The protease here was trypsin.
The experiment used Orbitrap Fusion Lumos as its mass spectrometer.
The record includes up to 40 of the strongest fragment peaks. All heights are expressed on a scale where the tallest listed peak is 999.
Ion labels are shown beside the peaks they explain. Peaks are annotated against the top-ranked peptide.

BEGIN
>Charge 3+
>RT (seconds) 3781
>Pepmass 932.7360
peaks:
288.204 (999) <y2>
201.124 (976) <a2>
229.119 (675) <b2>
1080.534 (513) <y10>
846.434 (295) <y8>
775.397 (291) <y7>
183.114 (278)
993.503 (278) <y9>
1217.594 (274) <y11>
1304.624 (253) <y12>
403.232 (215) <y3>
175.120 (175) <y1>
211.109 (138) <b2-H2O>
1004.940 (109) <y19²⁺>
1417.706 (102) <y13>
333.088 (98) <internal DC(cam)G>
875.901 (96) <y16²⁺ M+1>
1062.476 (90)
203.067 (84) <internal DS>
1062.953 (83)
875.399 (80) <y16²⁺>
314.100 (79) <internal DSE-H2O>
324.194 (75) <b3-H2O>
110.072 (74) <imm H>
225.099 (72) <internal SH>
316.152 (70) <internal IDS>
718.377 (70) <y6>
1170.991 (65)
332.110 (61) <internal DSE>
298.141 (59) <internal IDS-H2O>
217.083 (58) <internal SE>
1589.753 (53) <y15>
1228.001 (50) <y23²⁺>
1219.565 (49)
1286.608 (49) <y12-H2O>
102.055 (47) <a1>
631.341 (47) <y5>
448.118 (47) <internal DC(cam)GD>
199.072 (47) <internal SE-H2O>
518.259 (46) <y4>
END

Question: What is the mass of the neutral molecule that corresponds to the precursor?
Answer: The expression (m/z − 1.00728) × 3 evaluates to 2795.186 Da.

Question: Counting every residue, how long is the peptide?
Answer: 26 residues in total.

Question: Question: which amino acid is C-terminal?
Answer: R = arginine.

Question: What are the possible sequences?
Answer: EVIDSEDGSDC(cam)GDLSHSFAGSLDDLR, firm, 99%

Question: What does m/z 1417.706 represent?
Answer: m/z 1417.706 is labelled y13, which refers to the last 13 residues (LSHSFAGSLDDLR), charge 1+.

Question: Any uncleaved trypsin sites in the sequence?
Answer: Missed sites: 0.